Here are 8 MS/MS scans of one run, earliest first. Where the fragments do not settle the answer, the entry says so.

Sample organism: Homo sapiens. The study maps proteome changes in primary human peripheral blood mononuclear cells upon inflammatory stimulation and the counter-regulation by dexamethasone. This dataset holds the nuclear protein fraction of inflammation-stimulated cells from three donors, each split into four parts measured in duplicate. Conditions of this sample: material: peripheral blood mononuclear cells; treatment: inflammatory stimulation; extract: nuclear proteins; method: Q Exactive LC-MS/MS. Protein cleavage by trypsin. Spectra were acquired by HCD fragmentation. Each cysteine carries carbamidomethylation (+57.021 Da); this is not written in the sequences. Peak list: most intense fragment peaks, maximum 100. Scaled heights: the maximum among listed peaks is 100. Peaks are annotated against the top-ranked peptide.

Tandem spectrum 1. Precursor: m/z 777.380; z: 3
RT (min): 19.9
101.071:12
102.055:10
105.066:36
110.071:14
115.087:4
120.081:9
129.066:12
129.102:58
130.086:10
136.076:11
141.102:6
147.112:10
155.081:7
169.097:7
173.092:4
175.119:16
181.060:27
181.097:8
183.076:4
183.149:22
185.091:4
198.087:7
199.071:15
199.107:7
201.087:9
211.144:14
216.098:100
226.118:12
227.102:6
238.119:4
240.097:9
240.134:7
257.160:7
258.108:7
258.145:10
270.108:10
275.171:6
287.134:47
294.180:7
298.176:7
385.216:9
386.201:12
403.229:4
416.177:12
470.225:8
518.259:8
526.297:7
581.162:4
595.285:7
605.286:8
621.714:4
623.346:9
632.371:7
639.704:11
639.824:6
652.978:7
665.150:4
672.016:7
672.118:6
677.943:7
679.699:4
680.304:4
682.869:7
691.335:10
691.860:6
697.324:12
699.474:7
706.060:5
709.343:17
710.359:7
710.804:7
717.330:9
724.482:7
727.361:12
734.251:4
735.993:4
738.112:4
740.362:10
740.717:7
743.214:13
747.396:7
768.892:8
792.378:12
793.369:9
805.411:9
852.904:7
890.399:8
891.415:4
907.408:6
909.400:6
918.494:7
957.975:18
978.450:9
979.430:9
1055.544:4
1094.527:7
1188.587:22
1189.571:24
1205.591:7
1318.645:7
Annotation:
147.112: y1 +K
275.171: y2 +Q
403.229: y3 +Q
518.259: y4 +N[Deamidated]
605.286: y5 +S
793.369: y7 +TS
979.430: y9 +AD
1189.571: y11 +PL
595.285: y11^2
852.904: y16^2
957.975: y18^2 +PL
216.098: b2 +SQ
287.134: b3 +A
416.177: b4 +E
129.102: y1-H2O
130.086: y1-NH3
257.160: y2-H2O
258.145: y2-NH3
385.216: y3-H2O
386.201: y3-NH3
198.087: b2-H2O
199.071: b2-NH3
270.108: b3-NH3
298.176: internal-PLS
101.071: immonium Q
102.055: immonium E
Candidate: SQAEPLSGNKEPLADTSSN[Deamidated]QQK
Posterior probability: 60%
Other possibilities: SQAEPLSGN[Deamidated]KEPLADTSSNQQK [30%]

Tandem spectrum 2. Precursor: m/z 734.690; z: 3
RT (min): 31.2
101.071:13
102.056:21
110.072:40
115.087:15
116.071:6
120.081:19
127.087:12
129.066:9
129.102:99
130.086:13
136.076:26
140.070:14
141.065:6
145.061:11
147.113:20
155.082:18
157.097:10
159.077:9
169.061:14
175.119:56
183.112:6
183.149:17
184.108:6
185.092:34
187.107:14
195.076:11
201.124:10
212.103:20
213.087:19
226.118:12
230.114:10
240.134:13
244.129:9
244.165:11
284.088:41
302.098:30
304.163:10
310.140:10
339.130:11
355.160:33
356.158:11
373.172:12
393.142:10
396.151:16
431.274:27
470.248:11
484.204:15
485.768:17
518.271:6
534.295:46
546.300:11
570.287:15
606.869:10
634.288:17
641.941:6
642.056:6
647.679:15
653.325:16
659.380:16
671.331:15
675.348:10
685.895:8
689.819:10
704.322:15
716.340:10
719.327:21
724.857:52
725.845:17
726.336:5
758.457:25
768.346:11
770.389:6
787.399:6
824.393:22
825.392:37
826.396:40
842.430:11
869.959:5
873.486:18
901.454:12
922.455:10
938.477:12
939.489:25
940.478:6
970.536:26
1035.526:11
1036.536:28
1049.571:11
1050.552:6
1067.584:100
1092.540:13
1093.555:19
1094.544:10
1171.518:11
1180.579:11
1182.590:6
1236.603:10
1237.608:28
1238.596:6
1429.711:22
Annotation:
147.113: y1 +K
431.274: y3 +RQ
546.300: y4 +D
659.380: y5 +L
758.457: y6 +V
873.486: y7 +D
970.536: y8 +P
485.768: y8^2
1067.584: y9 +P
534.295: y9^2
1182.590: y10 +D
901.454: y16^2
302.098: b3 +EGD
129.102: y1-H2O
130.086: y1-NH3
1049.571: y9-H2O
1050.552: y9-NH3
770.389: y13-NH3^2
842.430: y15-NH3^2
169.061: b2-H2O
284.088: b3-H2O
484.204: b5-H2O
102.056: a1
159.077: a2
310.140: internal-DPP
373.172: internal-GDVT
393.142: internal-TSGM[Oxidation]
101.071: immonium Q
Candidate: EGDVTSGM[Oxidation]VKDPPDVLDRQK
Posterior probability: 90%

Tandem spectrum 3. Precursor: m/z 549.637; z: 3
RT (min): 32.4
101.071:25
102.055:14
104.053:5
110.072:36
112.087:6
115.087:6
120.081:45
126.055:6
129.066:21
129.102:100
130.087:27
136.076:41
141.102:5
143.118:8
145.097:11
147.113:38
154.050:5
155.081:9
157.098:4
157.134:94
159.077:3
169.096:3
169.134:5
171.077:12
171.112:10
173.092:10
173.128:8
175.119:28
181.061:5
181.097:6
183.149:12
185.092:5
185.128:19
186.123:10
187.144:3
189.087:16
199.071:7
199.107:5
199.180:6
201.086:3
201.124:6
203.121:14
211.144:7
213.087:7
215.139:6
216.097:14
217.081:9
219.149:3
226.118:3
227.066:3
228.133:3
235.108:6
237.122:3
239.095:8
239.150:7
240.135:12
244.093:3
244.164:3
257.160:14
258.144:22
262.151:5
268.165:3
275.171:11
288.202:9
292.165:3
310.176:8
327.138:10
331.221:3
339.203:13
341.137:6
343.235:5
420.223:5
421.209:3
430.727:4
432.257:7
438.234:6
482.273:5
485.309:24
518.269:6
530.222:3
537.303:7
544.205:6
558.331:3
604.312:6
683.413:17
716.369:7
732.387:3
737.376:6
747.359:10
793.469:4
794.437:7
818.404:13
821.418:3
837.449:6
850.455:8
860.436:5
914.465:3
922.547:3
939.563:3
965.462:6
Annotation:
147.113: y1 +K
275.171: y2 +Q
485.309: y4 +PI
683.413: y6 +PT
939.563: y8 +KQ
185.128: b2 +AI
129.102: y1-H2O
130.087: y1-NH3
257.160: y2-H2O
258.144: y2-NH3
794.437: y7-NH3
268.165: b3-H2O
339.203: b4-H2O
157.134: a2
537.303: internal-PTPIQ
101.071: immonium Q
104.053: immonium M
120.081: immonium F
Candidate: AITAM[Oxidation]GFKQPTPIQK
Posterior probability: 90%

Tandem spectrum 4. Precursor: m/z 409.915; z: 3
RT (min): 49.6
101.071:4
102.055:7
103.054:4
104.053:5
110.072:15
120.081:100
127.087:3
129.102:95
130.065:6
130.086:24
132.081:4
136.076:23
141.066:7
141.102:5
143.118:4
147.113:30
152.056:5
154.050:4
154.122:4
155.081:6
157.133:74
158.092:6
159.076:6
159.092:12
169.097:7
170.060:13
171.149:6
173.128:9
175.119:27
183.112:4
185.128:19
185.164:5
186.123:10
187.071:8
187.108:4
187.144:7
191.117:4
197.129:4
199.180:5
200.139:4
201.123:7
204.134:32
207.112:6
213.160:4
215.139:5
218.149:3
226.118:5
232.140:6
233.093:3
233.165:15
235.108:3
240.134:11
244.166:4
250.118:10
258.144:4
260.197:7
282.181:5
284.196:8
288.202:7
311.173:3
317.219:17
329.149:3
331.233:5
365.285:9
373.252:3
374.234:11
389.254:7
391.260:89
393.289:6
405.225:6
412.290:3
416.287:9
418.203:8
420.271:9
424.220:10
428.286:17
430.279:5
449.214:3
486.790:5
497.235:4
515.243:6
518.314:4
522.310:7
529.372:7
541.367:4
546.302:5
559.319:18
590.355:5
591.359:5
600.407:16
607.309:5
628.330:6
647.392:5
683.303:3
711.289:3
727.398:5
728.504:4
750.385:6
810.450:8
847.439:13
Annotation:
147.113: y1 +K
204.134: y2 +G
317.219: y3 +L
416.287: y4 +V
529.372: y5 +L
600.407: y6 +A
728.504: y7 +K
486.790: y9^2 +DE
522.310: y10^2 +A
185.128: b2 +AL
628.330: b6
129.102: y1-H2O
130.086: y1-NH3
186.123: y2-H2O
187.108: y2-NH3
420.271: y8-H2O^2
157.133: a2
284.196: internal-ALV
412.290: internal-KALV
102.055: immonium E
Candidate: ALADEKALVLGK
Posterior probability: 99%

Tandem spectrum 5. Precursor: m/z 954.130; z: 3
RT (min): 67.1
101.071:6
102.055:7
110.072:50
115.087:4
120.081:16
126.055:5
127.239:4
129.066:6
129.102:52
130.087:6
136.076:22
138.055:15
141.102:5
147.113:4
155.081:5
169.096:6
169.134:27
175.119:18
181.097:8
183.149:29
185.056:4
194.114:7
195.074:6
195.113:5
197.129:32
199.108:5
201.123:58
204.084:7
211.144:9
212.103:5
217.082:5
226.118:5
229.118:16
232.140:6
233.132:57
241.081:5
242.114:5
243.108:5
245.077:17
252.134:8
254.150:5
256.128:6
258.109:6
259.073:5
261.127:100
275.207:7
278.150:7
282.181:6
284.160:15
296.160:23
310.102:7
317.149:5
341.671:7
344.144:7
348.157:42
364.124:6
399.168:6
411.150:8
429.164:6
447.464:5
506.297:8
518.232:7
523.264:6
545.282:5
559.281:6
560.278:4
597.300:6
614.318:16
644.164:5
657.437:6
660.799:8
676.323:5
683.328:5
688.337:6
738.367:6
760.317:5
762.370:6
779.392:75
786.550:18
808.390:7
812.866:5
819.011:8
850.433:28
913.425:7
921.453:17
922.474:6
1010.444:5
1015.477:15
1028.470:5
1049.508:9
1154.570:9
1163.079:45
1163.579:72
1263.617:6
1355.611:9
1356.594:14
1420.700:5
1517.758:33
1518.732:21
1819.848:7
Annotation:
175.119: y1 +R
545.282: y4 +QQN
341.671: y5^2 +H
779.392: y6 +P
850.433: y7 +A
921.453: y8 +A
1049.508: y9 +Q
1163.579: y10 +N
1420.700: y13 +SAV
1517.758: y14 +P
1819.848: y17 +ACA
1163.079: y22^2
261.127: b2 +M[Oxidation]L
348.157: b3 +S
762.370: y6-NH3
1154.570: y22-NH3^2
197.129: b2-CH4SO
284.160: b3-CH4SO
518.232: b5-H2O
233.132: a2
141.102: internal-AP-CO
169.096: internal-AP
181.097: internal-TP-H2O
183.149: internal-PI-CO
195.113: internal-PP
199.108: internal-TP
201.123: internal-LS
211.144: internal-PI
243.108: internal-NQ
256.128: internal-APS
278.150: internal-TPP-H2O
282.181: internal-PIA
296.160: internal-TPP
506.297: internal-PPTPI
597.300: internal-PSAVNQ
101.071: immonium Q
110.072: immonium H
Candidate: M[Oxidation]LSSTPPTPIACAPSAVNQAAPHQQNR
Posterior probability: 99%

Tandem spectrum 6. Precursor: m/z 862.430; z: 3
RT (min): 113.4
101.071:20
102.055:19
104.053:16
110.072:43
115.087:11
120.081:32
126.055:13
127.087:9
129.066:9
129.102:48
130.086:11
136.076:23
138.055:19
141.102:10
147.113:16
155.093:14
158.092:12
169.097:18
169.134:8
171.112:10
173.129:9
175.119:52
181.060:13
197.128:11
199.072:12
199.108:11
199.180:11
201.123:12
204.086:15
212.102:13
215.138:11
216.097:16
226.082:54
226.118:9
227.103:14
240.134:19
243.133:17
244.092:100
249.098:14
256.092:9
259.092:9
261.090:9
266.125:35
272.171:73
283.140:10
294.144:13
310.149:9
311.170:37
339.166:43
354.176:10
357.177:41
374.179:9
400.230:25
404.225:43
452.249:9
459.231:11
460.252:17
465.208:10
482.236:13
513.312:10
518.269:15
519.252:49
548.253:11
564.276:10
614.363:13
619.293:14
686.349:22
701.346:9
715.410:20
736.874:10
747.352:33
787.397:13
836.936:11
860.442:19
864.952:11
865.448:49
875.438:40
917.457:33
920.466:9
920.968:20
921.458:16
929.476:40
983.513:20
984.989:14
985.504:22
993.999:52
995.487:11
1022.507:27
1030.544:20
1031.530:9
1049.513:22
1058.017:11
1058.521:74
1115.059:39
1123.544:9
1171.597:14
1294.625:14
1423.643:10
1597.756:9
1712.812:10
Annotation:
175.119: y1 +R
404.225: y3 +QT
519.252: y4 +N[Deamidated]
747.352: y6 +ID
374.179: y6^2
701.346: y11^2
736.874: y12^2 +A
836.936: y14^2 +SI
865.448: y15^2 +G
929.476: y16^2 +Q
993.999: y17^2 +E
1058.521: y18^2 +E
1115.059: y19^2 +L
1171.597: y20^2 +L
244.092: b2 +EN
357.177: b3 +L
158.092: y1-NH3
920.466: y16-H2O^2
920.968: y16-NH3^2
984.989: y17-H2O^2
1049.513: y18-H2O^2
226.082: b2-H2O
339.166: b3-H2O
452.249: b4-H2O
102.055: a1
216.097: a2
173.129: internal-SI-CO
201.123: internal-SI
215.138: internal-LE-CO
243.133: internal-LE
259.092: internal-EE
101.071: immonium Q
Candidate: ENLLEEQGSIALRQEQIDN[Deamidated]QTR
Posterior probability: 95%

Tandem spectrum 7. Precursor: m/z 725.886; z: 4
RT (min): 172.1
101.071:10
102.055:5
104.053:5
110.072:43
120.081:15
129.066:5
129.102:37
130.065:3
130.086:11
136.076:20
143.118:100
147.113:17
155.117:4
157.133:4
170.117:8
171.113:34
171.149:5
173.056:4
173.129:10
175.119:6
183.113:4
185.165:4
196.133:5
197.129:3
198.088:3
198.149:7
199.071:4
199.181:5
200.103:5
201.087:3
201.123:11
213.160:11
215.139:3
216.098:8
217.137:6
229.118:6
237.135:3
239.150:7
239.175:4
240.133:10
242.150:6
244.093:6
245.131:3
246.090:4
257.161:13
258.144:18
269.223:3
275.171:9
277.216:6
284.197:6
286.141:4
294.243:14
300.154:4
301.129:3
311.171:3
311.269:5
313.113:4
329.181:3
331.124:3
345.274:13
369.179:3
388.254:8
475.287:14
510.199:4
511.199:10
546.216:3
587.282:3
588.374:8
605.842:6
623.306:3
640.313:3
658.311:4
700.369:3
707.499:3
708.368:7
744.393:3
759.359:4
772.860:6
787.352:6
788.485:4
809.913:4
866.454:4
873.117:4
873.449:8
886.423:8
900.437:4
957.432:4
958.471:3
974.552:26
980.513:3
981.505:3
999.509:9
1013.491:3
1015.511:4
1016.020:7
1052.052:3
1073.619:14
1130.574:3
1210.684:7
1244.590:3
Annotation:
147.113: y1 +K
275.171: y2 +Q
388.254: y3 +L
475.287: y4 +S
588.374: y5 +L
788.485: y7 +TV
974.552: y9 +GE
1073.619: y10 +V
1210.684: y11 +H
605.842: y11^2
744.393: y13^2 +NY
809.913: y14^2 +M
866.454: y15^2 +I
980.513: y17^2 +EV
1016.020: y18^2 +A
873.117: y24^3
171.113: b2 +GL
284.197: b3 +L
129.102: y1-H2O
130.086: y1-NH3
257.161: y2-H2O
258.144: y2-NH3
143.118: a2
129.066: internal-GA
173.056: internal-N[Deamidated]G
173.129: internal-TV-CO
183.113: internal-TV-H2O
185.165: internal-VI-CO
198.088: internal-SQ-H2O
201.087: internal-AE
201.123: internal-TV
213.160: internal-VI
216.098: internal-SQ
217.137: internal-IM-CO
229.118: internal-LN[Deamidated]
237.135: internal-HV
242.150: internal-LQ
244.093: internal-N[Deamidated]GA
245.131: internal-IM
246.090: internal-MN
286.141: internal-LN[Deamidated]G
300.154: internal-AEV
301.129: internal-YH
311.171: internal-KAE-H2O
329.181: internal-KAE
331.124: internal-N[Deamidated]GAS
546.216: internal-MNYH
101.071: immonium Q
102.055: immonium E
104.053: immonium M
110.072: immonium H
136.076: immonium Y
873.449: y24^3 M+1
Candidate: GLLN[Deamidated]GASQKAEVIMNYHVGETVLSLQK
Posterior probability: 85%
Other possibilities: GLLNGASQ[Deamidated]KAEVIMNYHVGETVLSLQK [10%]

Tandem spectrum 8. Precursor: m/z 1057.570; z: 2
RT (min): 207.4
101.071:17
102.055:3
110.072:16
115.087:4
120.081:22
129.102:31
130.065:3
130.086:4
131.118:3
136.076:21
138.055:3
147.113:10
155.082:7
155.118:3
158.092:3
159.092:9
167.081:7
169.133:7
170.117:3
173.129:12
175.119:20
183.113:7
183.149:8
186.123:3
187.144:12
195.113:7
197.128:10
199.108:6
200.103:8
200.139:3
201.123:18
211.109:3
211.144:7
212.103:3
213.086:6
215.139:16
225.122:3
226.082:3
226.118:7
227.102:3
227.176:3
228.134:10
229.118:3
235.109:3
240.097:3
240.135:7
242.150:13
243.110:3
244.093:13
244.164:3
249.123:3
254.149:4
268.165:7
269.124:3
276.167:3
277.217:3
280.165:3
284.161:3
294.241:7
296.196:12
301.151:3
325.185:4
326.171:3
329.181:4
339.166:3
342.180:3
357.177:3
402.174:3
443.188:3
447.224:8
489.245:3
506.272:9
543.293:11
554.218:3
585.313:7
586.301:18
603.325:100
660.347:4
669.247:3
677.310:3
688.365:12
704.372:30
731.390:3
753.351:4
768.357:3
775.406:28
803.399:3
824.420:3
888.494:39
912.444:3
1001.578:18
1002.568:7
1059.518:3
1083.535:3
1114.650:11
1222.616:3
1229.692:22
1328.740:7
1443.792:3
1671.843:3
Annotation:
175.119: y1 +R
506.272: y4 +PFS
603.325: y5 +P
704.372: y6 +T
775.406: y7 +A
888.494: y8 +L
1001.578: y9 +I
1114.650: y10 +L
1229.692: y11 +D
201.123: b2 +LS
158.092: y1-NH3
489.245: y4-NH3
585.313: y5-H2O
586.301: y5-NH3
183.113: b2-H2O
296.196: b3-H2O
768.357: b7-NH3
173.129: a2
195.113: internal-PP
199.108: internal-TP
227.176: internal-LI
229.118: internal-DL
235.109: internal-FS
242.150: internal-IQ
244.093: internal-QD
329.181: internal-SIQ
342.180: internal-PPF
357.177: internal-IQD
443.188: internal-DNNV
101.071: immonium Q
120.081: immonium F
Candidate: LSIQDNNVDLILATPPFSR isolated at M+1
Posterior probability: 90%